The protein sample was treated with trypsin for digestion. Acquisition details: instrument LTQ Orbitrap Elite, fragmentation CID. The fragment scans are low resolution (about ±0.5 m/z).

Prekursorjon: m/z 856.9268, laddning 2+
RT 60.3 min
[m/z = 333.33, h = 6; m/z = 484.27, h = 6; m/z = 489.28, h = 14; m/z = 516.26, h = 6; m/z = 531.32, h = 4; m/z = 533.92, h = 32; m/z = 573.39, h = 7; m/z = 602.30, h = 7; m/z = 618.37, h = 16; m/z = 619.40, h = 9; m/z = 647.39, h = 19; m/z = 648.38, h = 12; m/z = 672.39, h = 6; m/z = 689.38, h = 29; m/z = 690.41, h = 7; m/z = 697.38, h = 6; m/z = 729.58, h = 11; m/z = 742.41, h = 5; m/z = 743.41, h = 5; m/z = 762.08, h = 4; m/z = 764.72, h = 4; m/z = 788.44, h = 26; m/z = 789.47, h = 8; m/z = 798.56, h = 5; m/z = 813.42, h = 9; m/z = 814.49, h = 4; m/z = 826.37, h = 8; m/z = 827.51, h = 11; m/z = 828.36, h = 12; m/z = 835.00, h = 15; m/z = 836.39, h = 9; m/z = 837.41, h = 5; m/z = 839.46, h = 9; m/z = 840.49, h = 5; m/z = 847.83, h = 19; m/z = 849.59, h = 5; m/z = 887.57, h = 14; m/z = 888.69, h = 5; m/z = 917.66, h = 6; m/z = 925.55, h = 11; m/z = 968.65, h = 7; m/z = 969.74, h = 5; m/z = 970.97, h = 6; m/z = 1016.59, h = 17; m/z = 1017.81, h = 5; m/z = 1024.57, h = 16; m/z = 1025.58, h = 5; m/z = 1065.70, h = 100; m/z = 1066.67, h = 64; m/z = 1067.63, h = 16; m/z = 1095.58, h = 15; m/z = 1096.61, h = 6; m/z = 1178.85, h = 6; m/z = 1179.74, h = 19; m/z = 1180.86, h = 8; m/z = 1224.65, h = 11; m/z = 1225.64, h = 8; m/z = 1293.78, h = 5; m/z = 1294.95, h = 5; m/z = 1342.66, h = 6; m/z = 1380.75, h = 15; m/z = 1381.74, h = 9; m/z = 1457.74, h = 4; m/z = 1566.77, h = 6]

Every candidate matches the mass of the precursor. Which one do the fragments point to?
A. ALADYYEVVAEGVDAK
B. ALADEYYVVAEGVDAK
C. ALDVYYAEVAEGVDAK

Pick A, ALADYYEVVAEGVDAK.

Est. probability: 99%
Annotation: y3 333.33; y5 489.28; b5-H2O 516.26; y6 618.37; y7-NH3 672.39; y7 689.38; y7 M+1 690.41; b6 697.38; y13++ 729.58; y8 788.44; y8 M+1 789.47; a7 798.56; b7 826.37; precursor-H2O++ 847.83; y9 887.57; y9 M+1 888.69; b8 925.55; y10 1016.59; b9 1024.57; b9 M+1 1025.58; b10 1095.58; b10 M+1 1096.61; y11 1179.74; y11 M+1 1180.86; b11 1224.65; b11 M+1 1225.64; y12 1342.66; b13 1380.75; b13 M+1 1381.74; y13 1457.74; b15 1566.77